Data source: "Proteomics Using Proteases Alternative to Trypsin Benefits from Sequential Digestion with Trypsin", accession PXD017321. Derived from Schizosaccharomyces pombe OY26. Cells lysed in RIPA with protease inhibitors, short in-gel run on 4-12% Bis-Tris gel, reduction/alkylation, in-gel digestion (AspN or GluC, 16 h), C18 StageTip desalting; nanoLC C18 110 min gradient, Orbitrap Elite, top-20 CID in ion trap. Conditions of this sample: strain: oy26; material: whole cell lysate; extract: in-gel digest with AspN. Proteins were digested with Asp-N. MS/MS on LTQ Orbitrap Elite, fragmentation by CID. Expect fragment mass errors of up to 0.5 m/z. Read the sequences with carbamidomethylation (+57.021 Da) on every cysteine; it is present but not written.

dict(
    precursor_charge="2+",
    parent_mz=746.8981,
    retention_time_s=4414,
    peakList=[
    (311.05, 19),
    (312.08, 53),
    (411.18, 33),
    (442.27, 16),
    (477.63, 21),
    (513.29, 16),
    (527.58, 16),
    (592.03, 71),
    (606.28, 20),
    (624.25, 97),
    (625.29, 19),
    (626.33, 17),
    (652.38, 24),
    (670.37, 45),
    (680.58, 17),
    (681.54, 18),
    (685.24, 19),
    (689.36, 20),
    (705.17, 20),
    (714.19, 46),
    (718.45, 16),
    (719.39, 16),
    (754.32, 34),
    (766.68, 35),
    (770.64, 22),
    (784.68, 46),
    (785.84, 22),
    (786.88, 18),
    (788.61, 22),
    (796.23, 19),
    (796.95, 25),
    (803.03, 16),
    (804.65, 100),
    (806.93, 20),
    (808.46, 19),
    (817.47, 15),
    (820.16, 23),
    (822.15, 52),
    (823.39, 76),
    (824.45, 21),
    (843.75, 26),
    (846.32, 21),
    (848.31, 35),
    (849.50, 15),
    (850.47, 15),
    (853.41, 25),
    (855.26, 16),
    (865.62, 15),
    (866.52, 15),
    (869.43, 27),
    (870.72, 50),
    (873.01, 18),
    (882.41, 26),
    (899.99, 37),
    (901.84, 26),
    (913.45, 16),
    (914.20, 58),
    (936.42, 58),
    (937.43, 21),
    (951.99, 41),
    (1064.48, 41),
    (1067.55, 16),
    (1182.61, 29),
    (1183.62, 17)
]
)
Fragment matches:
  311.05 y2 +YE
  624.25 y5 +PTN(deam)
  823.39 y7 +AK
  936.42 y8 +L
  1064.48 y9 +K
  689.36 y12++ +LTV
  670.37 b6
  869.43 b8 +AK
  1067.55 b10 +PT
  1182.61 b11 +N(deam)
  592.03 b11++
  312.08 b3-H2O
  411.18 b4-H2O
  652.38 b6-H2O
  625.29 y5 13C
  824.45 y7 13C
  937.43 y8 13C
  1183.62 b11 13C
Leading candidate: DLTVKLAKPTN(deam)YE (high, 98%)
PTMs: deamidation on N11; Calculated monoisotopic mass: 1491.7821 Da; Precursor error: -0.3 ppm; Bonds covered: 7 of 12; Neutral mass: 1491.782 Da; Stretches of unproven order: L2-V4, A7-K8, P9-T10, Y12-E13